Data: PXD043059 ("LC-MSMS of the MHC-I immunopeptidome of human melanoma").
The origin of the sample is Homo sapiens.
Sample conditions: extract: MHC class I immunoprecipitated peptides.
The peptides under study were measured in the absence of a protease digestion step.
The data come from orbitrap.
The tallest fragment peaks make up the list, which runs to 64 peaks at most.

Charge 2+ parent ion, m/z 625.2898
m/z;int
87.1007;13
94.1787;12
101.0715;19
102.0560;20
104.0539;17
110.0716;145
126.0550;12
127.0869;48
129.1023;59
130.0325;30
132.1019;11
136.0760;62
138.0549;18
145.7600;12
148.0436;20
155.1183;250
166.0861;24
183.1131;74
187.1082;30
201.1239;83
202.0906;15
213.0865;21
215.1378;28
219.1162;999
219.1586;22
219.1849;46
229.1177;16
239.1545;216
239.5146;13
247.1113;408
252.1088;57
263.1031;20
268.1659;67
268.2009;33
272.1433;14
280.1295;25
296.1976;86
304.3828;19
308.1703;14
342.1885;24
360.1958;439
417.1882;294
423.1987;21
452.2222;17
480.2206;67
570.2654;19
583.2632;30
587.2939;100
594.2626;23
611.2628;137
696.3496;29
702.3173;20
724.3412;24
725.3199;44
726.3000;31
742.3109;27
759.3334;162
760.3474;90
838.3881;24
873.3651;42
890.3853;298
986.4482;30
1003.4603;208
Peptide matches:
* M(+15.99)VIMGDGLHNF (confidence 0.85)
* M(+15.99)VIMGDGIHNF (confidence 0.10)
Leucine and isoleucine cannot be told apart here.
Modified residues: oxidation on M1
Molecular formula: C54H84N14O16S2
Precursor error: +1.5 ppm
Explained intensity: 63%
Backbone bonds with an ion: 7 of 10
Measured neutral mass: 1248.565 Da
Residues the ladder does not order: M1-V2, M4-G5, G7-L8
Ions assigned under the best match: 104.0539: immonium M; 110.0716: immonium H; 166.0861: y1; 183.1131: b2-CH4SO; 219.1162: a2; 247.1113: b2; 252.1088: int(HN); 263.1031: y2-NH3; 280.1295: y2; 296.1976: b3-CH4SO; 308.1703: int(GLH); 342.1885: b3-H2O; 360.1958: b3; 417.1882: y3; 423.1987: int(DGLH); 570.2654: y5-NH3; 587.2939: y5; 702.3173: y6; 742.3109: y7-NH3; 890.3853: y8; 986.4482: y9-NH3; 1003.4603: y9